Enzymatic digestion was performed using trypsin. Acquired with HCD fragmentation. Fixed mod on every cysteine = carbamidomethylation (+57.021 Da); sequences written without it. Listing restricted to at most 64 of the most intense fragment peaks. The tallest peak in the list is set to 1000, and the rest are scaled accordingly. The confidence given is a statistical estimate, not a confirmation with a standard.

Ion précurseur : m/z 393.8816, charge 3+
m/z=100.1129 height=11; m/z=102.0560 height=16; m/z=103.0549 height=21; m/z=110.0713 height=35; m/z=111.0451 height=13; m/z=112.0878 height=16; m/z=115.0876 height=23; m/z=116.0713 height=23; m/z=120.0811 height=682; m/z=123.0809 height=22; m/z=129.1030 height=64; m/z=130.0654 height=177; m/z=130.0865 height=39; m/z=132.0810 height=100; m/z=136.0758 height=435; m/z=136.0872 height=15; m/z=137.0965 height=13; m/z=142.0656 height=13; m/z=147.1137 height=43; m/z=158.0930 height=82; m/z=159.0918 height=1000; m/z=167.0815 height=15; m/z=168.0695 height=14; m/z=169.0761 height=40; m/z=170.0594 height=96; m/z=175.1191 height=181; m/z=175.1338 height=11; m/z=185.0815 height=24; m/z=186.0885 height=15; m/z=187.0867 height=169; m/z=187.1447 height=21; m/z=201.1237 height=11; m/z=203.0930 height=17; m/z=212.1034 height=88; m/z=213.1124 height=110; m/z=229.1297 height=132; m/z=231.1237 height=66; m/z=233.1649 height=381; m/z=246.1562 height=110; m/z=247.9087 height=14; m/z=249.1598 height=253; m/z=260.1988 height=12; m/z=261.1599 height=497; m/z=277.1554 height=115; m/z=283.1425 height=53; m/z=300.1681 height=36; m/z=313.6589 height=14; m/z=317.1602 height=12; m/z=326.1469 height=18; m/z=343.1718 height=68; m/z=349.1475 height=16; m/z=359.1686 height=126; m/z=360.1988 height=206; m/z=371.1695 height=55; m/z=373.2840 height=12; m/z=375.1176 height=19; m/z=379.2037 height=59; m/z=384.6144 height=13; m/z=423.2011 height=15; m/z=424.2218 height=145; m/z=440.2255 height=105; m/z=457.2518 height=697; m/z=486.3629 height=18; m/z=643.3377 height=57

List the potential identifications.
FLYIWPNAR
ID confidence: 99%
Could also be: -

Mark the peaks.
mz,ion
175.1191,y1 +R
246.1562,y2 +A
360.1988,y3 +N
457.2518,y4 +P
229.1297,y4²⁺
643.3377,y5 +W
261.1599,b2 +FL
424.2218,b3 +Y
158.0930,y1-NH3
343.1718,y3-NH3
440.2255,y4-NH3
313.6589,y5-NH3²⁺
233.1649,a2
186.0885,int. NA
212.1034,int. PN
249.1598,int. LY-CO
277.1554,int. LY
283.1425,int. PNA
300.1681,int. IW
112.0878,R-NH3 immonium
120.0811,F immonium
136.0758,Y immonium
159.0918,W immonium

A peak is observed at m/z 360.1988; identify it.
The peak at m/z 360.1988 belongs to y3, i.e. the last 3 residues (NAR), charge 1+.